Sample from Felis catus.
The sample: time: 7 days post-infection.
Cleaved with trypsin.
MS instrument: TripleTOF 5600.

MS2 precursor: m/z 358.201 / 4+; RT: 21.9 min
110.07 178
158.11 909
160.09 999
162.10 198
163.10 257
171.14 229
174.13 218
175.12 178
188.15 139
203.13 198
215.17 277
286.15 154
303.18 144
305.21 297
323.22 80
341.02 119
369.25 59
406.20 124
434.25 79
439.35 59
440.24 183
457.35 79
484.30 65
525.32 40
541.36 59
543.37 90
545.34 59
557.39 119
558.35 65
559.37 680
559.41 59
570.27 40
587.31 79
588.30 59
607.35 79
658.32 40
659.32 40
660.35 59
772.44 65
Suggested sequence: (itraq8)-EPQLAFHQR [0.99]
Molecular formula: C57[13C]7H100N19[15N]O17 | Matched intensity: 20% | Backbone bonds with an ion: 6 of 8 | From protein: PCI domain-containing protein (PSMD3, A0ABI7ZCA6) | Residues: 423-431 | Observed mass: 1428.775 Da | Residues whose order the peaks leave open: P2-L4
Marked peaks:
m/z 175.12: y1
m/z 303.18: y2
m/z 440.24: y3
m/z 587.31: y4
m/z 434.25: b1
m/z 772.44: b4
m/z 286.15: y2-NH3
m/z 110.07: imm. H
m/z 305.21: intact tag